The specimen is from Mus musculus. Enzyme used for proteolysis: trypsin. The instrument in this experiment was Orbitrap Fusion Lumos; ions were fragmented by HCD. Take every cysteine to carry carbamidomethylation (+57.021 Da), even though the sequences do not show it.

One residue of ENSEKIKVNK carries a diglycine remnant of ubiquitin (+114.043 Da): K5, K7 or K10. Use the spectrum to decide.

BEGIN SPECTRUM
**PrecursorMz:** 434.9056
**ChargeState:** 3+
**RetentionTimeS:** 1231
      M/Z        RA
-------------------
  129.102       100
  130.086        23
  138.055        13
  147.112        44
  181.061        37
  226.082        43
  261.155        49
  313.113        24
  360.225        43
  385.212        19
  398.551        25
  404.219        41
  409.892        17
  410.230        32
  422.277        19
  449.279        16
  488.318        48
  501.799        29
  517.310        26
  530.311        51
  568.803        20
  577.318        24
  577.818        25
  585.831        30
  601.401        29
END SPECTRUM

The modified site is K5, giving ENSEK[GG]IKVNK. What is seen for y4 at 488.318 and y5 at 601.401 fits K5 and does not fit K7. Fits K5, not K10: y1 at 147.112, y3 at 360.225 and y4 at 488.318.

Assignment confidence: 99%
Explained peaks:
m/z 129.102: y1-H2O
m/z 130.086: y1-NH3
m/z 147.112: y1
m/z 226.082: b2-H2O
m/z 261.155: y2
m/z 313.113: b3-H2O
m/z 360.225: y3
m/z 422.277: y6++
m/z 488.318: y4
m/z 530.311: y8++
m/z 601.401: y5